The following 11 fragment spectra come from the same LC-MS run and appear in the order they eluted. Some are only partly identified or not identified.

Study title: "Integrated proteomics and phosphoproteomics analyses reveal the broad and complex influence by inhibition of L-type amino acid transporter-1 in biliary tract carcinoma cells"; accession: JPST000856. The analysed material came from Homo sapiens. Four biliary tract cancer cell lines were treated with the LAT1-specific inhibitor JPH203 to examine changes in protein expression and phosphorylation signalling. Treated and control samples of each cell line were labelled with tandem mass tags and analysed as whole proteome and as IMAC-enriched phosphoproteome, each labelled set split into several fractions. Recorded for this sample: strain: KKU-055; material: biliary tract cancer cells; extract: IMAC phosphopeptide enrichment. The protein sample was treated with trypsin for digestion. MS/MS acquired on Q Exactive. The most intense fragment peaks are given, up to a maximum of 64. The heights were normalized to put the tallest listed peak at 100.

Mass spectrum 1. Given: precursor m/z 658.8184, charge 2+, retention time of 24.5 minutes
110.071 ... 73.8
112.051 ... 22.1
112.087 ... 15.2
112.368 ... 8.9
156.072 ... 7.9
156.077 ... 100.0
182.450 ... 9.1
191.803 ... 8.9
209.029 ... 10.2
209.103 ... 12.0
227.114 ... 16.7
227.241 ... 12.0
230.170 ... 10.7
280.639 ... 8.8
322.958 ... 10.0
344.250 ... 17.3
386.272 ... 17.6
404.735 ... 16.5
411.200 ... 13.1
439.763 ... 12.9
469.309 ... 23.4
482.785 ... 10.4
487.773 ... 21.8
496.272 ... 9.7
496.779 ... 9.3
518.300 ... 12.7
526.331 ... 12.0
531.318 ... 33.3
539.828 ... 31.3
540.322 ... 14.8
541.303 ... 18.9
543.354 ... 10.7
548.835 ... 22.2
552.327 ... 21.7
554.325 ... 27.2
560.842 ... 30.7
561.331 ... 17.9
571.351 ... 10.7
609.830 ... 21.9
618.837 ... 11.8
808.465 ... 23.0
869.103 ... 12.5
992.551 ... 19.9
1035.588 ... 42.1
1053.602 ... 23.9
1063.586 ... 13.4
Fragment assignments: 156.08 y1; 227.11 y2; 411.20 y4; 386.27 b1; 571.35 b3; 209.10 y2-H2O; 554.33 b3-NH3; 808.47 b6-H3PO4; 404.74 b6-H3PO4++; 992.55 b8-H3PO4; 496.78 b8-H3PO4++; 1063.59 b9-H3PO4; 543.35 a3; 609.83 prec-H3PO4++; 110.07 H immonium; 112.09 R-NH3 immonium; 230.17 tag ion
Proposed peptide: [TMT6plex]-RGQPAS[Phospho]PSAH
Assignment confidence: almost certain, 99%

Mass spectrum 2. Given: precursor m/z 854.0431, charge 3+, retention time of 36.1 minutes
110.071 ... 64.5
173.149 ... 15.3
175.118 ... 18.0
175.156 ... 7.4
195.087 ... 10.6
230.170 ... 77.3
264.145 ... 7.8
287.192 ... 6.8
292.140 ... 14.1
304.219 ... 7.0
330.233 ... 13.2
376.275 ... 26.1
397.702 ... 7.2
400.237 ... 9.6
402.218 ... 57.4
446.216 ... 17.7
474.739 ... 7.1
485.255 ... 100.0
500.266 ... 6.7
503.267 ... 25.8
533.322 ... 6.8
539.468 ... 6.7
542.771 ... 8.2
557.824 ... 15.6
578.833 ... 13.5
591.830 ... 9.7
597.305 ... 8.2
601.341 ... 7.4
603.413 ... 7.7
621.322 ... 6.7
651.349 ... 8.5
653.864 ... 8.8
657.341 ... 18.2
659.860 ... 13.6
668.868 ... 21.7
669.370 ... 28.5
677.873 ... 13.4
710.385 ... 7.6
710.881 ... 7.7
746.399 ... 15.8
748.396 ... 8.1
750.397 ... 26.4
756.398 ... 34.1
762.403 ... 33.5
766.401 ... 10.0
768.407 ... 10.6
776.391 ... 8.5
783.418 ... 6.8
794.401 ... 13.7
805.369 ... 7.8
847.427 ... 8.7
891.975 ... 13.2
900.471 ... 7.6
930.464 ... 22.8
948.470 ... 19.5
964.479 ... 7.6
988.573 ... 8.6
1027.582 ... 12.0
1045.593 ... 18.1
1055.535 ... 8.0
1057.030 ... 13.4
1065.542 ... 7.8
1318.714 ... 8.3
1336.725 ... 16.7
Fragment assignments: 376.28 y1; 603.41 y3; 287.19 b1; 402.22 b2; 988.57 y8-H3PO4; 1045.59 y9-H3PO4; 591.83 y10-H3PO4++; 1336.73 y12-H3PO4; 668.87 y12-H3PO4++; 485.26 b3-H3PO4; 776.39 b6-H3PO4; 847.43 b7-H3PO4; 292.14 int(PGH); 110.07 H immonium; 230.17 tag ion; 669.37 y12-H3PO4++ iso1
Proposed peptide: [TMT6plex]-GDT[Phospho]PGHAT[Phospho]PGHGGATSS[Phospho]ARK[TMT6plex]
Assignment confidence: less likely, 30%
Close rivals: [TMT6plex]-GDT[Phospho]PGHAT[Phospho]PGHGGATS[Phospho]SARK[TMT6plex], less likely, 20%; [TMT6plex]-GDTPGHAT[Phospho]PGHGGATS[Phospho]S[Phospho]ARK[TMT6plex], less likely, 15%; [TMT6plex]-GDT[Phospho]PGHAT[Phospho]PGHGGAT[Phospho]SSARK[TMT6plex], less likely, 10%
Localization is not certain.

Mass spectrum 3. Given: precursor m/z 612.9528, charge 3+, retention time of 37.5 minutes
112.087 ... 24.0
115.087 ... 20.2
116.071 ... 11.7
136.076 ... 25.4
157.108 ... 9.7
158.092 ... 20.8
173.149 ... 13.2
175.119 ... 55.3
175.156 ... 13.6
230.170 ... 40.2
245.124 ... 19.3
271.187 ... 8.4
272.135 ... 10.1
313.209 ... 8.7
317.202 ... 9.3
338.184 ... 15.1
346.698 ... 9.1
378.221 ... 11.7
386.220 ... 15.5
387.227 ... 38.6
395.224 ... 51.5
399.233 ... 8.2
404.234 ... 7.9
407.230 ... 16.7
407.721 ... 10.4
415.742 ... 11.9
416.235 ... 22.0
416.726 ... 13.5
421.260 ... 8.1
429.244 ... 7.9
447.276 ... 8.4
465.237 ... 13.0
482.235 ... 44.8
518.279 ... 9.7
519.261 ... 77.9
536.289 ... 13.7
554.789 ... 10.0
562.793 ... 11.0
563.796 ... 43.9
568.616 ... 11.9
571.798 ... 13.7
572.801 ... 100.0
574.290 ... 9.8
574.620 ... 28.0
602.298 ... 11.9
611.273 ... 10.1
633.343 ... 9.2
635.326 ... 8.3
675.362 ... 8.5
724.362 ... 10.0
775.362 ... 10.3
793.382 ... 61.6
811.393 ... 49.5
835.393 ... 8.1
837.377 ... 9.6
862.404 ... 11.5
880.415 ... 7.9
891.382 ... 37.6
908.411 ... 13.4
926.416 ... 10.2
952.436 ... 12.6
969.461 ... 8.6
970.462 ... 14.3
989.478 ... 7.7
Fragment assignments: 175.12 y1; 482.24 y4; 611.27 y5; 724.36 y6; 317.20 b1; 404.23 b2; 519.26 b3; 675.36 b4; 338.18 b4++; 416.24 b5++; 157.11 y1-H2O; 158.09 y1-NH3; 245.12 y2-NH3; 793.38 y7-H3PO4; 908.41 y8-H3PO4; 386.22 b2-H2O; 407.23 b5-H2O++; 407.72 b5-NH3++; 465.24 b6-NH3++; 112.09 R-NH3 immonium; 136.08 Y immonium; 230.17 tag ion
Proposed peptide: [TMT6plex]-SSDRRN[Deamidated]S[Phospho]LEGYSR
Assignment confidence: highly likely, 85%

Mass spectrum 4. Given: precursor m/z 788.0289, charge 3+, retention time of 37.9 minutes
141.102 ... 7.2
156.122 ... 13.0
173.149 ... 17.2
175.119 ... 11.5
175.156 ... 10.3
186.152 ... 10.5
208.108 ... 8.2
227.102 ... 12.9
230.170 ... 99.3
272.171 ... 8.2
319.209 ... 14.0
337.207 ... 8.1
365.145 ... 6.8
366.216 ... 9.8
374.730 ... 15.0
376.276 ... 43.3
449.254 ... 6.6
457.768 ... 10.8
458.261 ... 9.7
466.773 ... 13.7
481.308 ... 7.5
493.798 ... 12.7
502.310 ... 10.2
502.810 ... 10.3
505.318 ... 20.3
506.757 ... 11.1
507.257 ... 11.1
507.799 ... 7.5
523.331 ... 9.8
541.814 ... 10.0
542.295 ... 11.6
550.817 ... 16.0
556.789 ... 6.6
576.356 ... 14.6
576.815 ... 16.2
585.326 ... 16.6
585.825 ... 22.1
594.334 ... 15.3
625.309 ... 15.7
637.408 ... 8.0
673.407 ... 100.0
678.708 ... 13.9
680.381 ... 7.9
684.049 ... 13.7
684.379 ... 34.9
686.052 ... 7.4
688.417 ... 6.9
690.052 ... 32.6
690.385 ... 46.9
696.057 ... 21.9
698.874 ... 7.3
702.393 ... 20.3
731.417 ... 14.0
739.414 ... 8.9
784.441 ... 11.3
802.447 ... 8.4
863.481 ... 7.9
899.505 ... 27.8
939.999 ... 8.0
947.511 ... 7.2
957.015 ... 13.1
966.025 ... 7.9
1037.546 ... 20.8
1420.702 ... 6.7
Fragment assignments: 376.28 y1; 505.32 y2; 576.36 y3; 673.41 y4; 337.21 y4++; 802.45 y5; 899.51 y6; 523.33 b2; 784.44 y5-H2O; 374.73 b4-H3PO4++; 466.77 b6-H3PO4++; 506.76 b6-H2O++; 230.17 tag ion; 507.26 b6-H2O++ iso1
Proposed peptide: [TMT6plex]-HRRS[Phospho]PSVS[Phospho]S[Phospho]PEPAEK[TMT6plex]
Assignment confidence: about even, 55%
Close rivals: [TMT6plex]-HRRS[Phospho]PS[Phospho]VSS[Phospho]PEPAEK[TMT6plex], less likely, 30%; [TMT6plex]-HRRS[Phospho]PS[Phospho]VS[Phospho]SPEPAEK[TMT6plex], less likely, 10%
Localization is not certain.

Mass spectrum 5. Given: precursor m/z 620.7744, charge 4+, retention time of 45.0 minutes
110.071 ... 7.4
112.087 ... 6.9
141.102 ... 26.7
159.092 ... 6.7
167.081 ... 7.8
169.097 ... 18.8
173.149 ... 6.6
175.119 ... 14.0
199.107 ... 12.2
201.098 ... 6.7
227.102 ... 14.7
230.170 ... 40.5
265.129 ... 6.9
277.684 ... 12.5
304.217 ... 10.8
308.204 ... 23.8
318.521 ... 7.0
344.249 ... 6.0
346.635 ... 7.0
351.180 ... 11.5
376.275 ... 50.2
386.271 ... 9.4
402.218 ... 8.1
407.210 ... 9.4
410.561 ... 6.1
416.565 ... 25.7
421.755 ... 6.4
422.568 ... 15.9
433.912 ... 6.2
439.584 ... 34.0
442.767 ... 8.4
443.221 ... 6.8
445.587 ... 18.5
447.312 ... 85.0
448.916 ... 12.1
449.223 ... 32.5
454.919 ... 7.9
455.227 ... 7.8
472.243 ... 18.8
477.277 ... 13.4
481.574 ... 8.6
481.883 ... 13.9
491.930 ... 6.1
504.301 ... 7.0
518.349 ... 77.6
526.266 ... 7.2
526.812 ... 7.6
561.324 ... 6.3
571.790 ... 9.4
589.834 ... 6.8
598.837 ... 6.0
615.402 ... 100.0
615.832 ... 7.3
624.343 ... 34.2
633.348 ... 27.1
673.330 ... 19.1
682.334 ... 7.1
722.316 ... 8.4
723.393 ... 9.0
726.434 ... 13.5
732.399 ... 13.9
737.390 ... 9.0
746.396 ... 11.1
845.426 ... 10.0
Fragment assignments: 376.28 y1; 447.31 y2; 518.35 y3; 615.40 y4; 308.20 y4++; 386.27 b1; 726.43 y5-H2O; 277.68 b3-H3PO4++; 442.77 b6-H3PO4++; 526.27 b7-H3PO4++; 624.34 a3; 112.09 R-NH3 immonium; 230.17 tag ion
Proposed peptide: [TMT6plex]-RVS[Phospho]SSRS[Phospho]VS[Phospho]GS[Phospho]PEPAAK[TMT6plex]
Assignment confidence: more likely than not, 70%
Close rivals: [TMT6plex]-RVS[Phospho]SS[Phospho]RSVS[Phospho]GS[Phospho]PEPAAK[TMT6plex], less likely, 5%; [TMT6plex]-RVS[Phospho]S[Phospho]SRSVS[Phospho]GS[Phospho]PEPAAK[TMT6plex], less likely, 5%; [TMT6plex]-RVSS[Phospho]SRS[Phospho]VS[Phospho]GS[Phospho]PEPAAK[TMT6plex], less likely, 5%
Localization is not certain.

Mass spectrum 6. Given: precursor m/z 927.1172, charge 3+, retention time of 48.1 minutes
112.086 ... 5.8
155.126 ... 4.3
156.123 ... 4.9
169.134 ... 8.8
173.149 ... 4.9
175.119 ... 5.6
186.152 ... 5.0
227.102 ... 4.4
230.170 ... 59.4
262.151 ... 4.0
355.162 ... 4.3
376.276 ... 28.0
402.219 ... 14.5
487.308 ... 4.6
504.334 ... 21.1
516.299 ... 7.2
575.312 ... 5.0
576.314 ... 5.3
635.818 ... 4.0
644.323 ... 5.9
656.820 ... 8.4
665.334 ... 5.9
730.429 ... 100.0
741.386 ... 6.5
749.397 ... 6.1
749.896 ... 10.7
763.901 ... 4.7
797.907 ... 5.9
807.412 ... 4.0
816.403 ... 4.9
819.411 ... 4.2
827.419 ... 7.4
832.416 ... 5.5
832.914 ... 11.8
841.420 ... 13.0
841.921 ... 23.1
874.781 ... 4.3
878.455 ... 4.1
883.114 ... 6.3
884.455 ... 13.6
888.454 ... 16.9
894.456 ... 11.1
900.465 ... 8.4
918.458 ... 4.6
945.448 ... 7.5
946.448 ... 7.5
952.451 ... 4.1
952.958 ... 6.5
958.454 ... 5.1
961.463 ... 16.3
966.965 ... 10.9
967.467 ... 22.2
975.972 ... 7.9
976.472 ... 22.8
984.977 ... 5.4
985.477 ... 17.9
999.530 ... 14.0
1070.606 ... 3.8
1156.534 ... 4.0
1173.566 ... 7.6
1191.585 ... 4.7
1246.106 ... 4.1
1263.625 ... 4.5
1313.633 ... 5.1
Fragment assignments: 376.28 y1; 504.33 y2; 730.43 y4; 999.53 y7; 402.22 b2; 816.40 b5; 945.45 b6; 1173.57 b8; 665.33 b9++; 487.31 y2-NH3; 1156.53 b8-NH3; 656.82 b9-NH3++; 797.91 b12-H2O++; 841.42 b13-H3PO4++; 918.46 b15-H3PO4++; 975.97 b16-H3PO4++; 355.16 int(PEQ); 112.09 R-NH3 immonium; 230.17 tag ion; 841.92 b13-H3PO4++ iso1; 946.45 b6 iso1; 976.47 b16-H3PO4++ iso1
Proposed peptide: [TMT6plex]-GDREEEVERPVSS[Phospho]PGDPEQK[TMT6plex] via the M+1 peak
Assignment confidence: about even, 55%
Close rivals: [TMT6plex]-GDREEEVERPVS[Phospho]SPGDPEQK[TMT6plex] via the M+1 peak, about even, 40%
Localization is not certain.

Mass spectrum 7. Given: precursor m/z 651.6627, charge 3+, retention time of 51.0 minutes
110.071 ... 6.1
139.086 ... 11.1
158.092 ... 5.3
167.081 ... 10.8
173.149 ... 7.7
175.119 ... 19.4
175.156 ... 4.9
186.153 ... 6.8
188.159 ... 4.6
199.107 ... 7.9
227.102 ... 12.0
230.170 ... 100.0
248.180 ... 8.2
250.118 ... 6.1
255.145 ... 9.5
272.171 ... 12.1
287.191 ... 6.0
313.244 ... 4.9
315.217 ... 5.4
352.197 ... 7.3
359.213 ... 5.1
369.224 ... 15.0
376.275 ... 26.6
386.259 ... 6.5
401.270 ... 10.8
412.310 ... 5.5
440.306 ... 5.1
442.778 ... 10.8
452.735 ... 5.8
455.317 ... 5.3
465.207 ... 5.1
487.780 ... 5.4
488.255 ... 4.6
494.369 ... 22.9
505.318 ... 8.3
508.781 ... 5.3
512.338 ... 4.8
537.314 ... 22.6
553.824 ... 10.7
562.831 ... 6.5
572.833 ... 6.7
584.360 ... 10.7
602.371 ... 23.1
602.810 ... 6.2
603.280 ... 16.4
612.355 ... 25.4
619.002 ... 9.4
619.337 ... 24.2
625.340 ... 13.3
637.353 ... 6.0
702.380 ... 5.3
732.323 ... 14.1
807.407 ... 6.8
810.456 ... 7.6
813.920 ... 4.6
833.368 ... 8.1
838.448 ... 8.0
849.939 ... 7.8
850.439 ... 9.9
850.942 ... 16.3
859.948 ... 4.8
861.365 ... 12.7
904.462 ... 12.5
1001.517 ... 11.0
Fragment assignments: 376.28 y1; 505.32 y2; 359.21 b1; 488.26 b2; 732.32 b4; 602.81 b6++; 230.17 tag ion
Proposed peptide: [TMT6plex]-EEEDK[TMT6plex]DDEEK[TMT6plex]
Assignment confidence: more likely than not, 80%

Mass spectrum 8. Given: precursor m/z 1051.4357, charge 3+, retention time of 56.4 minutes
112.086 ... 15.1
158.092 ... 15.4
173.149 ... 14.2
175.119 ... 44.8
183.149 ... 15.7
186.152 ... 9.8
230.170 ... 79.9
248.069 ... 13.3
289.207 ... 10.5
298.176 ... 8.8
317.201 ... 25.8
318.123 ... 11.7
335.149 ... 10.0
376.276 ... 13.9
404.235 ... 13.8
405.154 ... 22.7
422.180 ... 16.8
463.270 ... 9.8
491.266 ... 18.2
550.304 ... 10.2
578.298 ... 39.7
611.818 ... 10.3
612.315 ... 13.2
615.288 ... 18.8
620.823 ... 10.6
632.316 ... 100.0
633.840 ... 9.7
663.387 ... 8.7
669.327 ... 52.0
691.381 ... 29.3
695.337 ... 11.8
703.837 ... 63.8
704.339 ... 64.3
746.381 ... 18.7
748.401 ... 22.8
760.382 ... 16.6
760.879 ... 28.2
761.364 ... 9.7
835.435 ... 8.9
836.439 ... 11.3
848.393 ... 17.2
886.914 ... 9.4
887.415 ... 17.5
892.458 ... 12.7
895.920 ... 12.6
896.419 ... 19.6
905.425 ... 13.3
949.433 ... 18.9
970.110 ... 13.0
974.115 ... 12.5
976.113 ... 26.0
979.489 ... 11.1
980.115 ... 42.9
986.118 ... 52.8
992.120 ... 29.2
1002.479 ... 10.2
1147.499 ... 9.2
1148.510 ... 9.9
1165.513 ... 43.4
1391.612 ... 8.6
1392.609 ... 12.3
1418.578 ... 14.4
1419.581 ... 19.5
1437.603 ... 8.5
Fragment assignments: 175.12 y1; 335.15 y2; 422.18 y3; 632.32 y5; 761.36 y6; 848.39 y7; 949.43 y8; 1165.51 y10; 317.20 b1; 404.24 b2; 491.27 b3; 578.30 b4; 691.38 b5; 748.40 b6; 835.44 b7; 892.46 b8; 979.49 b9; 611.82 b11++; 669.33 b12++; 158.09 y1-NH3; 318.12 y2-NH3; 405.15 y3-NH3; 615.29 y5-NH3; 1147.50 y10-H2O; 703.84 b13-H3PO4++; 760.38 b14-H3PO4++; 289.21 a1; 463.27 a3; 550.30 a4; 663.39 a5; 248.07 int(SC[Carbamidomethyl]); 298.18 int(PLS); 112.09 R-NH3 immonium; 230.17 tag ion; 612.32 b11++ iso1; 704.34 b13-H3PO4++ iso1; 760.88 b14-H3PO4++ iso1; 836.44 b7 iso1; 1148.51 y10-H2O iso1
Proposed peptide: [TMT6plex]-SSSSLGSGSSRDS[Phospho]ISS[Phospho]DSETSEPLSC[Carbamidomethyl]R via the M+1 peak
Assignment confidence: about even, 55%
Close rivals: [TMT6plex]-SSSSLGSGSSRDS[Phospho]IS[Phospho]SDSETSEPLSC[Carbamidomethyl]R via the M+1 peak, about even, 40%
Localization is not certain.

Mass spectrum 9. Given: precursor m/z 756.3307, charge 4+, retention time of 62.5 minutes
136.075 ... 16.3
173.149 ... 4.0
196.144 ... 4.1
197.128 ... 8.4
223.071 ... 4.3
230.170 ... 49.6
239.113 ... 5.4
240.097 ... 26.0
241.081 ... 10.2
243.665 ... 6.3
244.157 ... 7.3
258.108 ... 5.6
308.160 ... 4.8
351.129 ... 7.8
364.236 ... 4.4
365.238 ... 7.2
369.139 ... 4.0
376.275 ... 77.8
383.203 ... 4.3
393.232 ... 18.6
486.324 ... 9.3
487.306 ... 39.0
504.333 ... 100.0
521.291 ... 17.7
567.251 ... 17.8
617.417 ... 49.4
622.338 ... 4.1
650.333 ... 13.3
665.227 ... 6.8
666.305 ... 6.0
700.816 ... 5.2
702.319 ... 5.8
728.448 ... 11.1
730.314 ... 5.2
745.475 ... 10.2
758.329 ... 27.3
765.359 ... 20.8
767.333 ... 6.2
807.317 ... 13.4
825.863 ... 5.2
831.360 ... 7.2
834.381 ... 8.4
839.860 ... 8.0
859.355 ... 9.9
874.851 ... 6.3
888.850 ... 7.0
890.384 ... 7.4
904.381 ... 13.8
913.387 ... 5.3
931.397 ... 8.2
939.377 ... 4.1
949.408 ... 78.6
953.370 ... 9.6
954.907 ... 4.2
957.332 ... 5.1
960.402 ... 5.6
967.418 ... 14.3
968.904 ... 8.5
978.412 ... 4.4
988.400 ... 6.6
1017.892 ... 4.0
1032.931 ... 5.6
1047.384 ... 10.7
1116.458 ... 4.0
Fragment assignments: -
Proposed peptide: no peptide assigned

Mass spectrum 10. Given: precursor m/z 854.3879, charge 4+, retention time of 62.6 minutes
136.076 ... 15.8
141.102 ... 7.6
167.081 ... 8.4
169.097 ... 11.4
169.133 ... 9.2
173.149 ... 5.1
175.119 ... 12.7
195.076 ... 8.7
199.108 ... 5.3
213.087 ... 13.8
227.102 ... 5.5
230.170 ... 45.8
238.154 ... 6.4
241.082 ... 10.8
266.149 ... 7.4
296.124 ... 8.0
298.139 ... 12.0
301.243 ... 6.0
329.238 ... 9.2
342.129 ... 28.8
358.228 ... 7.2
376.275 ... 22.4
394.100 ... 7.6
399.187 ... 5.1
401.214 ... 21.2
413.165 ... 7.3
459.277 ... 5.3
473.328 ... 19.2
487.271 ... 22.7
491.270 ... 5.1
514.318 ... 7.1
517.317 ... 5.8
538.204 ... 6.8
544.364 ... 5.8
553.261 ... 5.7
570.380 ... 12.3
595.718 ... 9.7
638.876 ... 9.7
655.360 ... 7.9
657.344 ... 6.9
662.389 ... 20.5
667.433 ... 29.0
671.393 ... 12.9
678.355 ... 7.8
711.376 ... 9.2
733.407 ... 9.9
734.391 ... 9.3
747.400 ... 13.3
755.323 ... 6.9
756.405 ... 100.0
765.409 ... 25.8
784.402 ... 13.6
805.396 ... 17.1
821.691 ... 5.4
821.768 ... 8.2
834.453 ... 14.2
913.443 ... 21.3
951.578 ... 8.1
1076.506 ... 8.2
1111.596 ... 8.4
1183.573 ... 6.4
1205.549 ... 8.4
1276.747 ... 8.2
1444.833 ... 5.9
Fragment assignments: 376.28 y1; 473.33 y2; 570.38 y3; 667.43 y4; 358.23 b1; 487.27 b2; 655.36 b4; 784.40 b5; 913.44 b6; 1076.51 b7; 1205.55 b8; 711.38 y11-H3PO4++; 459.28 a2; 756.41 a5; 266.15 int(PPA); 298.14 int(EPA); 394.10 int(PES[Phospho]); 136.08 Y immonium; 230.17 tag ion
Proposed peptide: [TMT6plex]-QEPAEEYETPES[Phospho]PVPPARS[Phospho]PS[Phospho]PPPK[TMT6plex]
Assignment confidence: less likely, 35%
Close rivals: [TMT6plex]-QEPAEEYET[Phospho]PES[Phospho]PVPPARSPS[Phospho]PPPK[TMT6plex], less likely, 20%; [TMT6plex]-QEPAEEYET[Phospho]PES[Phospho]PVPPARS[Phospho]PSPPPK[TMT6plex], less likely, 20%; [TMT6plex]-QEPAEEYET[Phospho]PESPVPPARS[Phospho]PS[Phospho]PPPK[TMT6plex], less likely, 15%
Localization is not certain.

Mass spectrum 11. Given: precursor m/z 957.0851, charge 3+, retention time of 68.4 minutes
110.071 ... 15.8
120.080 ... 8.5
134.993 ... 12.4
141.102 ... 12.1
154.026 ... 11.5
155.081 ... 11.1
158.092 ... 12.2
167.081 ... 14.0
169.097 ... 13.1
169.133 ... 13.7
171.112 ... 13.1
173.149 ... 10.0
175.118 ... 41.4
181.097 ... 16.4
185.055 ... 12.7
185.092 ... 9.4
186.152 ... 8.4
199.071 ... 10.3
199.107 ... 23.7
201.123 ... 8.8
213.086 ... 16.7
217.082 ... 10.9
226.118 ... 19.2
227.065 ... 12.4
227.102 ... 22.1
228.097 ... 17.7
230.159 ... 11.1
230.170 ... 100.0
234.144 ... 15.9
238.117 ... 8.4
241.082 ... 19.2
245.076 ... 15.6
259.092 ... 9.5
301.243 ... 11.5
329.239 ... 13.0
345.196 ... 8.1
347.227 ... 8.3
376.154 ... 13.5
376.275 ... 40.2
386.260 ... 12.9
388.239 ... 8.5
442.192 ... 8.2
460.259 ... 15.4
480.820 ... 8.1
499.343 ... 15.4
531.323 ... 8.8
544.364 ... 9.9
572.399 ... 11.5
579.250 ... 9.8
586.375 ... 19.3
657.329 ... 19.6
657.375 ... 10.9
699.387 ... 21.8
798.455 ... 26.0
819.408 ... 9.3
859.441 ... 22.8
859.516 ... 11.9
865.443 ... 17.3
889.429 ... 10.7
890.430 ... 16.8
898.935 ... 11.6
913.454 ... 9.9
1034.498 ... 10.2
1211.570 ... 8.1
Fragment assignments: 175.12 y1; 531.32 y5; 329.24 b1; 386.26 b2; 499.34 b3; 586.38 b4; 798.46 b6; 158.09 y1-NH3; 301.24 a1; 230.17 tag ion
Proposed peptide: [TMT6plex]-VGLSPDS[Phospho]PAGDRNSVGS[Phospho]EGS[Phospho]VGSIR
Assignment confidence: about even, 45%
Close rivals: [TMT6plex]-VGLSPDS[Phospho]PAGDRNS[Phospho]VGSEGS[Phospho]VGSIR, less likely, 25%; [TMT6plex]-VGLSPDSPAGDRNS[Phospho]VGS[Phospho]EGS[Phospho]VGSIR, less likely, 10%
Localization is not certain.